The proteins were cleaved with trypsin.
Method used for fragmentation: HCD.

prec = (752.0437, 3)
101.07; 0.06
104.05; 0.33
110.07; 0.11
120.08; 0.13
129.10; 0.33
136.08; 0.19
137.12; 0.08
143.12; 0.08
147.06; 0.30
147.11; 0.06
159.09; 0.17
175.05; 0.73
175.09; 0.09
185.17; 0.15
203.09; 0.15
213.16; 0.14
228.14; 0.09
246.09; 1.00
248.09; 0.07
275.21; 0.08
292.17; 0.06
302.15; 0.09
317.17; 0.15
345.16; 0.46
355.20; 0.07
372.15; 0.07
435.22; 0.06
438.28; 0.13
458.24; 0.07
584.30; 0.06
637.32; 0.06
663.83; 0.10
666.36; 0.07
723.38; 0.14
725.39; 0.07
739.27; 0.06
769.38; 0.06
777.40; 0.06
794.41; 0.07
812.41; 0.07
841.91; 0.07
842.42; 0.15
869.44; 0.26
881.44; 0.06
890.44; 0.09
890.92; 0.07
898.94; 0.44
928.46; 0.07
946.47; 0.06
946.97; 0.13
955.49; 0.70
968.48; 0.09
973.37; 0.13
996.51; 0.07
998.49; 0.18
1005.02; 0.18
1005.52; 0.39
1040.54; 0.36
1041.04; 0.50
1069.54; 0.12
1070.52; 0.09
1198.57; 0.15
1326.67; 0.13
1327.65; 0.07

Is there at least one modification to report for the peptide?
Yes. What should be reported: carbamylation on the N-terminus.

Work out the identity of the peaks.
* 147.11 = y1 +K
* 275.21 = y2 +K
* 438.28 = y3 +Y
* 725.39 = y6 +SAE
* 812.41 = y7 +S
* 869.44 = y8 +G
* 435.22 = y8^2
* 998.49 = y9 +E
* 1198.57 = y11 +EA
* 1326.67 = y12 +K
* 663.83 = y12^2
* 777.40 = y14^2 +QV
* 898.94 = y16^2 +NE
* 955.49 = y17^2 +L
* 637.32 = y17^3
* 1005.02 = y18^2 +V
* 1040.54 = y19^2 +A
* 175.05 = b1 +[Carbamyl]-M
* 246.09 = b2 +A
* 345.16 = b3 +V
* 458.24 = b4 +L
* 928.46 = b8
* 129.10 = y1-H2O
* 794.41 = y7-H2O
* 946.47 = y17-H2O^2
* 946.97 = y17-NH3^2
* 996.51 = y18-NH3^2
* 584.30 = b10-H2O^2
* 147.06 = a1
* 317.17 = a3
* 185.17 = int(VL-CO)
* 213.16 = int(VL)
* 228.14 = int(LN)
* 292.17 = int(YK)
* 372.15 = int(NEQ)
* 101.07 = immonium Q
* 104.05 = immonium M
* 136.08 = immonium Y
* 1005.52 = y18^2 iso1
* 1041.04 = y19^2 iso1

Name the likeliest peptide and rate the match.
[Carbamyl]-MAVLNEQVKEAEGSSAEYKK
Estimated probability: 0.99